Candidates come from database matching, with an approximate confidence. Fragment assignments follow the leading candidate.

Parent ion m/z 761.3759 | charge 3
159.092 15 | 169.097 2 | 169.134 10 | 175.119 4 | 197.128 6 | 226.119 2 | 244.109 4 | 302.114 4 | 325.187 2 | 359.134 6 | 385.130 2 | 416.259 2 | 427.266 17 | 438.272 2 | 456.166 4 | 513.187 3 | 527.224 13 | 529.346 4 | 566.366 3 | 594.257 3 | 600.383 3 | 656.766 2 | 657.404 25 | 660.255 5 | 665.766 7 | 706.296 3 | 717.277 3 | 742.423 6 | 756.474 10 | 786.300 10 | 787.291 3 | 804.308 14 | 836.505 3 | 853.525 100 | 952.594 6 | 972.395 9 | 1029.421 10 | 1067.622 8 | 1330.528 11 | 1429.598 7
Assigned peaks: y8 at 853.525, y6 at 657.404, y8 2+ at 427.266, imm W at 159.092, b8 at 804.308, int. PAGWD at 527.224, b13 at 1330.528, b11 at 1029.421, b8-H2O at 786.300, int. VP-CO at 169.134, y7 at 756.474, b10 at 972.395, y10 at 1067.622, b13 2+ at 665.766, b14 at 1429.598, y9 at 952.594, int. GWD at 359.134, int. VP at 197.128, b6 at 660.255, y4 at 529.346, b4 at 456.166, int. WD at 302.114, int. GW at 244.109, y1 at 175.119, b7 at 717.277, y8-NH3 at 836.505, y5 at 600.383, b14-H2O 2+ at 706.296, b5 at 513.187, y3 at 416.259, int. PVGAL at 438.272, b3 at 385.130, int. PVGA at 325.187, int. PAG at 226.119, int. PA at 169.097, b13-H2O 2+ at 656.766
Leading candidate: SC[Carbamidomethyl]HAGFGSPAGWDVPVGALIQR - 99%
PTMs: carbamidomethylation on C2
Elemental formula: C101H152N30O29S
Monoisotopic mass: 2281.1062 Da
Error: -0.2 ppm
Explained intensity: 96%
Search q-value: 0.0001
Protein match: Melanotransferrin (MELTF, P08582)
Protein positions: 475-496
Taxon: Homo sapiens
Precursor neutral mass: 2281.106 Da
Residues whose order the peaks leave open: S1-H3, P9-A10, I20-Q21

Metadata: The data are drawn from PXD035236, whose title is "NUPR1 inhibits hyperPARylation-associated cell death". Material from Homo sapiens was analysed. Experimental condition: strain: MiaPaCa-2; material: cell lysate immunoprecipitate; genotype: Flag-NUPR1 overexpression; treatment: control (complete DMEM); time: 24 h; extract: anti-Flag immunoprecipitation. The sample was digested using trypsin. MS/MS on Q Exactive Plus, fragmentation by HCD.